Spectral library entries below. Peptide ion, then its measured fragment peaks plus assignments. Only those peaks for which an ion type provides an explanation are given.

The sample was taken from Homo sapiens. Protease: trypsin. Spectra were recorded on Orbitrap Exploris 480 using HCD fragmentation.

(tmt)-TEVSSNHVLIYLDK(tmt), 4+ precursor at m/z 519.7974
110.071[58] "immonium H";
136.076[73] "immonium Y";
230.170[14] "whole tag";
376.275[40] "y1";
460.260[4] "b2";
473.289[2] "y2-H2O";
484.237[5] "b7-NH3^2+";
491.302[77] "y2";
492.750[100] "b7^2+";
533.278[2] "b8-H2O^2+";
533.774[4] "b8-NH3^2+";
542.285[61] "b8^2+";
559.325[3] "b3";
590.308[2] "b9-NH3^2+";
598.827[40] "b9^2+";
604.386[23] "y3";
646.362[2] "b4";
655.368[5] "b10^2+";
715.377[2] "b5-H2O";
733.393[6] "b5";
767.450[4] "y4";
819.441[4] "a6";
829.427[4] "b6-H2O";
847.435[57] "b6";
984.491[5] "b7"
P(correct): 99%

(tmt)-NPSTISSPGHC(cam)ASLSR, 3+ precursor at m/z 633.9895
110.071[100] "immonium H";
230.170[45] "whole tag";
344.213[47] "b1";
415.702[29] "y7^2+";
528.294[47] "b3";
533.304[35] "y5";
611.329[25] "b4-H2O";
629.343[100] "b4";
693.333[99] "y6";
742.425[45] "b5";
811.448[22] "b6-H2O";
829.462[34] "b6";
830.383[24] "y7";
887.422[45] "y8";
984.477[48] "y9";
1158.542[23] "y11"
P(correct): 99%

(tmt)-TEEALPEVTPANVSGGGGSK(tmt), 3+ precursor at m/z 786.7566
141.103[7] "int. PA-CO";
169.098[9] "int. PA";
199.108[8] "int. TP";
201.124[6] "int. VT";
227.103[19] "int. PE";
230.170[56] "whole tag";
283.141[30] "int. PAN";
326.173[5] "int. PEV";
376.273[21] "y1";
382.210[8] "int. PANV";
463.306[7] "y2";
520.329[11] "y3";
577.351[13] "y4";
589.302[16] "b3";
634.372[17] "y5";
660.339[49] "b4";
691.395[30] "y6";
745.430[5] "a5";
773.423[100] "b5";
778.423[69] "y7";
870.460[4] "b6";
877.488[7] "y8";
999.514[28] "b7";
1098.593[14] "b8";
1159.635[13] "y11";
1181.631[5] "b9-H2O";
1199.659[16] "b9"
P(correct): 99%

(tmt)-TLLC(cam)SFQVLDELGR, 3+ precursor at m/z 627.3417
112.088[4] "immonium R-NH3";
120.081[100] "immonium F";
133.044[15] "immonium C(cam)";
158.093[4] "y1-NH3";
175.119[14] "y1";
215.114[5] "y2-NH3";
230.169[24] "whole tag";
232.140[4] "y2";
245.078[7] "int. DE";
276.135[9] "int. FQ";
331.218[9] "b1";
345.224[12] "y3";
358.161[7] "int. LDE";
444.304[46] "b2";
474.266[32] "y4";
557.386[43] "b3";
589.293[25] "y5";
689.427[10] "a4";
702.377[39] "y6";
717.417[26] "b4";
776.452[9] "a5";
786.434[22] "b5-H2O";
801.453[27] "y7";
804.449[35] "b5";
912.479[12] "y8-NH3";
923.519[9] "a6";
951.520[8] "b6"
P(correct): 99%